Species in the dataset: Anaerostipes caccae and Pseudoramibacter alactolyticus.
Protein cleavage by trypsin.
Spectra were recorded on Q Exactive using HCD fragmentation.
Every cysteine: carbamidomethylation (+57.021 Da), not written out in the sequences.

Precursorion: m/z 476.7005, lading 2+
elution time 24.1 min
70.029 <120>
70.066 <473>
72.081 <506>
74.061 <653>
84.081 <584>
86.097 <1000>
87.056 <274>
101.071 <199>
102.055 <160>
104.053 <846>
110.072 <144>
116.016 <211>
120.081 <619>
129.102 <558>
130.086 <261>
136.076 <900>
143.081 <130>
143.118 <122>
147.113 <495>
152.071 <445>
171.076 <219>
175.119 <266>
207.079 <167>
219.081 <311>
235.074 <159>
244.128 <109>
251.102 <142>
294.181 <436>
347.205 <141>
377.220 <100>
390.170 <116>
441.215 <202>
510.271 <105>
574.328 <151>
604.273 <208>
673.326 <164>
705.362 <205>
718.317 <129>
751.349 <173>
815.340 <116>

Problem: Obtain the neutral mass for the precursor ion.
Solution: Result 951.386 Da; calc: (m/z − 1.00728) × 2.

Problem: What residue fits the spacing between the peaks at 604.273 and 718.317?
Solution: With a residue mass of 114.043, asparagine (N) matches the gap of 114.044.

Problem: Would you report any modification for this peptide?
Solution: Yes, record oxidation on M1 and oxidation on M5.

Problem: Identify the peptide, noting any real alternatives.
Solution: {"M(+15.99)SNYM(+15.99)FK": 0.99}

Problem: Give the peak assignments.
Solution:
136.076  Imm-Y
104.053  Imm-M
120.081  Imm-F
84.081  Imm-K-NH3
129.102  y1-H2O
147.113  y1
294.181  y2
87.056  Imm-N
130.086  y1-NH3
171.076  b2-CH4SO
604.273  y4
441.215  y3
207.079  a2
235.074  b2
718.317  y5
377.220  y3-CH4SO

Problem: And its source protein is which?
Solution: Phosphoribosylaminoimidazole-succinocarboxamide synthase (purC, B0MBN9, Anaerostipes caccae), residues 53 to 59.